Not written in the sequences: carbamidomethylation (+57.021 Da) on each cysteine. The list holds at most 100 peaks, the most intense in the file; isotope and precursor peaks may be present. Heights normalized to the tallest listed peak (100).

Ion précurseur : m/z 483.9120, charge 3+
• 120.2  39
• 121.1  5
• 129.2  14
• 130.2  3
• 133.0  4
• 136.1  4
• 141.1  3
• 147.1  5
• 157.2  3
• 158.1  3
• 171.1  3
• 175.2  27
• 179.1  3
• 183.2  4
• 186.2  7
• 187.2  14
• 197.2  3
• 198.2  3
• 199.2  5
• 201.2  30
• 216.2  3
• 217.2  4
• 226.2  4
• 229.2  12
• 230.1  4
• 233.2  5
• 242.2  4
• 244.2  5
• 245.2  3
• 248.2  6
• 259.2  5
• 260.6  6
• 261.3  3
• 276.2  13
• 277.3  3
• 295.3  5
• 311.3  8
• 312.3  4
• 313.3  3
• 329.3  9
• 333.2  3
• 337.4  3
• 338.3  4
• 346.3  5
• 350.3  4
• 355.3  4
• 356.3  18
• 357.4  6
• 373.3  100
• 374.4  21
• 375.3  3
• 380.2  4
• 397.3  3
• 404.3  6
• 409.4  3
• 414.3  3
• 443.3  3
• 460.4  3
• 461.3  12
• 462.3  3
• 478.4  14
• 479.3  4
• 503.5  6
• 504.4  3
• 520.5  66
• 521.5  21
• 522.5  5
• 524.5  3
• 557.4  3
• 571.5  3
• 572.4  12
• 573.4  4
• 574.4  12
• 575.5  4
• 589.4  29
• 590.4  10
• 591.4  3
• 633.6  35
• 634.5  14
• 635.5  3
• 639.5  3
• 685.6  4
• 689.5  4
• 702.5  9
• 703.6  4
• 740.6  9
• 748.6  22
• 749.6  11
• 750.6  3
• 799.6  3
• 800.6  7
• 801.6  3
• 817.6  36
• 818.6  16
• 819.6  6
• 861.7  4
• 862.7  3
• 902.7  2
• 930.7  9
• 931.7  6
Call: no reliable match
Neutral mass: 1448.714 Da

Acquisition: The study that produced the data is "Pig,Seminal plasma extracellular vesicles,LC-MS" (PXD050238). The sample was prepared from Sus scrofa domesticus. Extracellular vesicles isolated from seminal plasma by differential ultracentrifugation and 0.22 µm filtration; lysed in 8 M urea, reduced, alkylated, trypsin-digested by FASP; C18 nano-LC with 12-step separation on Orbitrap Fusion, data-dependent MS/MS. Conditions of this sample: strain: Yorkshire; material: seminal plasma extracellular vesicles; extract: ultracentrifugation-isolated vesicles, urea lysis, FASP trypsin digest. The enzyme used for digestion was trypsin. The mass spectrometer used was Orbitrap Fusion, with HCD as the fragmentation method. Low-resolution MS/MS; allow 0.5 m/z on fragment masses.